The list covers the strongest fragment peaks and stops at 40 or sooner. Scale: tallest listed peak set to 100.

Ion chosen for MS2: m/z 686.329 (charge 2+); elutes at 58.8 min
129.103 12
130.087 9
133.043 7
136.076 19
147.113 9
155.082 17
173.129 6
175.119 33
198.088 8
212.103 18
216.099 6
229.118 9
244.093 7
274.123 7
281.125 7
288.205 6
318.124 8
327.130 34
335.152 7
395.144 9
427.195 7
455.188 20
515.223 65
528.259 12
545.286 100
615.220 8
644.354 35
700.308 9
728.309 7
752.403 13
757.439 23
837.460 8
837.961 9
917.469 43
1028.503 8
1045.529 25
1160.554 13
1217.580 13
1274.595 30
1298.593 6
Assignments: y1 at 175.119 | y2 at 335.152 | y4 at 545.286 | y5 at 644.354 | y6 at 757.439 | y7 at 917.469 | y8 at 1045.529 | y9 at 1160.554 | y10 at 1217.580 | y11 at 1274.595 | b2 at 155.082 | b3 at 212.103 | b4 at 327.130 | b5 at 455.188 | b6 at 615.220 | b7 at 728.309 | y2-17 at 318.124 | y4-17 at 528.259 | y8-17 at 1028.503 | a5 at 427.195 | a7 at 700.308 | internal N[Deamidated]Q-28 at 216.099 | internal N[Deamidated]Q at 244.093 | internal C[Carbamidomethyl]I at 274.123 | imm. C(cam) at 133.043
Ranked matches:
1) PGGN[Deamidated]QC[Carbamidomethyl]IVPIC[Carbamidomethyl]R | 0.99
Modified residues: deamidation on N4, carbamidomethylation on C6 and carbamidomethylation on C11 | Share of listed intensity explained: 72% | Precursor neutral mass: 1370.643 Da

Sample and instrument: The sample is from Homo sapiens. Conditions of this sample: clinical group: histologically normal; time: adult; material: testis; extract: SDS-PAGE gel protein fractionation; method: gel fractionation, LTQ Orbitrap Elite; fraction: 01. Fragmentation | HCD.